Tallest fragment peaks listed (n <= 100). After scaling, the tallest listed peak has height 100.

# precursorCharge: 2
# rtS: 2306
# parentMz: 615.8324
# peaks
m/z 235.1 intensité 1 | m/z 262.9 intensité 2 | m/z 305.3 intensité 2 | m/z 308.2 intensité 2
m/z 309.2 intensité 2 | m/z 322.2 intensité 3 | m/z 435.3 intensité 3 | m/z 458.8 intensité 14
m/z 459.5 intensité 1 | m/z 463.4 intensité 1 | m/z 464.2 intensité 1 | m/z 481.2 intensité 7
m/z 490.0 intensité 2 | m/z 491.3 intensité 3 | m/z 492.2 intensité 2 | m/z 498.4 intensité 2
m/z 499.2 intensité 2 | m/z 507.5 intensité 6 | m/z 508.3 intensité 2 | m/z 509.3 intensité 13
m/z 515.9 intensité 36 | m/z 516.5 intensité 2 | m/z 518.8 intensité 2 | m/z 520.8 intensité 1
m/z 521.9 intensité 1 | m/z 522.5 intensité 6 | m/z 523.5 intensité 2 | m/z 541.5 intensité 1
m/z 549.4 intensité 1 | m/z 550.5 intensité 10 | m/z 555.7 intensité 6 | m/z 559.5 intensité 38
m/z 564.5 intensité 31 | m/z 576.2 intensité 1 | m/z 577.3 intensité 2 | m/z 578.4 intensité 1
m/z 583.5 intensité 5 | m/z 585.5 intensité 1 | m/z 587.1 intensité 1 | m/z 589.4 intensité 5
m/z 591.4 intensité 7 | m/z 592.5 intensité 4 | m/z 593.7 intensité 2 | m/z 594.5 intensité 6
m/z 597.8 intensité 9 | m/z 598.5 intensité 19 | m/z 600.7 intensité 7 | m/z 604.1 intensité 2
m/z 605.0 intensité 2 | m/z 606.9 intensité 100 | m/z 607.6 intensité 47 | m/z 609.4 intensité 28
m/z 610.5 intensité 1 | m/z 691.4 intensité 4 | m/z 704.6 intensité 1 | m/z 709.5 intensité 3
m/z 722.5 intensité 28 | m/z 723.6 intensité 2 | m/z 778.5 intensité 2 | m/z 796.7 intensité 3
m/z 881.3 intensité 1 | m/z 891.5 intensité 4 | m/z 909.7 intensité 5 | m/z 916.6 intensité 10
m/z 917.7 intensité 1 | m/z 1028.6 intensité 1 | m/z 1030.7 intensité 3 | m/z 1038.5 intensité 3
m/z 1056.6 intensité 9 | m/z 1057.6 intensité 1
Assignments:
322.2 y2
435.3 y3
522.5 y4
609.4 y5
722.5 y6
916.6 y7
458.8 y7^2
1030.7 y8
515.9 y8^2
559.5 y9^2
509.3 b4
709.5 b6
909.7 b8
1056.6 b9
591.4 y5-18
550.5 y9-18^2
491.3 b4-18
691.4 b6-18
778.5 b7-18
891.5 b8-18
1038.5 b9-18
481.2 a4
594.5 a5
606.9 prec-18^2
523.5 y4+i
610.5 y5+i
723.6 y6+i
917.7 y7+i
1057.6 b9+i
ID: LSNH(cam)ISSLFR
Confidence: 90%
Molecular formula: C54H87N17O16
Mass error: -1.2 ppm
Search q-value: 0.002
Protein's organism: Homo sapiens
Measured neutral mass: 1229.650 Da
Stretches of unproven order: none

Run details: The sample was prepared from Homo sapiens. The sample: genotype: G6PD site-specific acetyl-lysine K497; extract: in-gel trypsin digest of G6PD band. Protein digestion was performed with trypsin. MS/MS on LTQ Orbitrap, fragmentation by CID. Fragment m/z values are accurate only to about 0.5.